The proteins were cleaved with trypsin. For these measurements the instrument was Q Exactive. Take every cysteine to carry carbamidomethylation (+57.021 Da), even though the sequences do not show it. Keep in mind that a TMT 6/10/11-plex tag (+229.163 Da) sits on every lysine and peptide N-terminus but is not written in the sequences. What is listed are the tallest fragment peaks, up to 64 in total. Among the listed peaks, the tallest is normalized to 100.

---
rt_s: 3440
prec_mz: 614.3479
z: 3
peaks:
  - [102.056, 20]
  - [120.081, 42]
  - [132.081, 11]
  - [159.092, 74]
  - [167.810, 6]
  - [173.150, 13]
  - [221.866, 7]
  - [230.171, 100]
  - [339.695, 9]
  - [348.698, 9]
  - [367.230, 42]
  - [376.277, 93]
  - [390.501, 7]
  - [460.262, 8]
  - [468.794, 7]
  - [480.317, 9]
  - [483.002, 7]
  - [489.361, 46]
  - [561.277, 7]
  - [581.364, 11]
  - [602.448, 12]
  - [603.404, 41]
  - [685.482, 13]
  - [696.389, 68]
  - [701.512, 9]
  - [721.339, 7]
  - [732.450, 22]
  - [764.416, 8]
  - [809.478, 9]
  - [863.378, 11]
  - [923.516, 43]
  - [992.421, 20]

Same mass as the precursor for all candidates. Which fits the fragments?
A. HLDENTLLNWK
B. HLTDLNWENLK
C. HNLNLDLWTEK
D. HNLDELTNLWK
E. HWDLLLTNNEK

B.

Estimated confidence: confident
What each peak is: 102.056 E immonium; 159.092 W immonium; 230.171 whole tag; 339.695 b4-H2O++; 348.698 b4++; 367.230 b1; 376.277 y1; 480.317 b2; 489.361 y2; 581.364 b3; 603.404 y3; 696.389 b4; 732.450 y4; 809.478 b5; 923.516 b6
Likely also present: TECENEFVLIK (3+), giving 460.262 b2; 602.448 y3; 701.512 y4; 863.378 b5; 992.421 b6